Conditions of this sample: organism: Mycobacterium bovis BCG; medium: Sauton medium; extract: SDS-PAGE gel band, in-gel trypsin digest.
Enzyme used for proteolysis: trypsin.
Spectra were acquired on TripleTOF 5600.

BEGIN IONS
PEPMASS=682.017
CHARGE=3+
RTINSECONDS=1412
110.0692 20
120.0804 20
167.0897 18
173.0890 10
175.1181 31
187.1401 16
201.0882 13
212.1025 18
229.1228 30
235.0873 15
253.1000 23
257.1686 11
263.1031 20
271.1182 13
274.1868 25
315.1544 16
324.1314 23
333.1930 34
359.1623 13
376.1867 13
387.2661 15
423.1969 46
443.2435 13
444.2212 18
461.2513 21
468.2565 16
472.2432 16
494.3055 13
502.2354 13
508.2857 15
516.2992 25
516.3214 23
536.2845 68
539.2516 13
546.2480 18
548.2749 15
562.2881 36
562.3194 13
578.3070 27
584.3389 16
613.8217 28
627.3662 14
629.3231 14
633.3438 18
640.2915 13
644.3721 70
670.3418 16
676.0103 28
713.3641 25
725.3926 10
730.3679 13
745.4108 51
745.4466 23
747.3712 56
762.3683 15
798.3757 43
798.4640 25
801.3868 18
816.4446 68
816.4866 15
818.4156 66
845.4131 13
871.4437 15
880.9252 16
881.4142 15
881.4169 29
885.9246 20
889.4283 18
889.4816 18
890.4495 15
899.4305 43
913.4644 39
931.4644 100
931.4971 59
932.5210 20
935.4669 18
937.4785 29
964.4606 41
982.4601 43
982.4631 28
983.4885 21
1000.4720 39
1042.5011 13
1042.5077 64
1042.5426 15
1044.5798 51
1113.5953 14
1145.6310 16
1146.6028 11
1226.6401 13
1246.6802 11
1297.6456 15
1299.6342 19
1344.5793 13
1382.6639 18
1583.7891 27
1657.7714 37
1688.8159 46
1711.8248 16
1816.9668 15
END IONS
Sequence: HDAVLFDTTLDATQELVR
Estimated confidence: secure
Calculated monoisotopic mass: 2043.0273 Da | Bond coverage: 14 of 17 | Order taken from the database: H1-A3, F6-D7
Peak labels: y1 175.1181, y2 274.1868, y3 387.2661, y4 516.3214, y5 644.3721, y6 745.4108, y7 816.4446, y8 931.4971, y9 1044.5798, y10 1145.6310, y11 1246.6802, b3 324.1314, b4 423.1969, b4²⁺ 212.1025, b5 536.2845, b7 798.3757, b8 899.4305, b9 1000.4720, b12 1299.6342, b15 1657.7714, b16²⁺ 885.9246, b17²⁺ 935.4669, y8-H2O 913.4644, b8-H2O 881.4142, b9-H2O 982.4631, b10-H2O²⁺ 548.2749, b13-H2O 1382.6639, a5 508.2857, prec-H2O³⁺ 676.0103, int. LFD 376.1867, int. TQEL 472.2432, immonium H 110.0692, immonium F 120.0804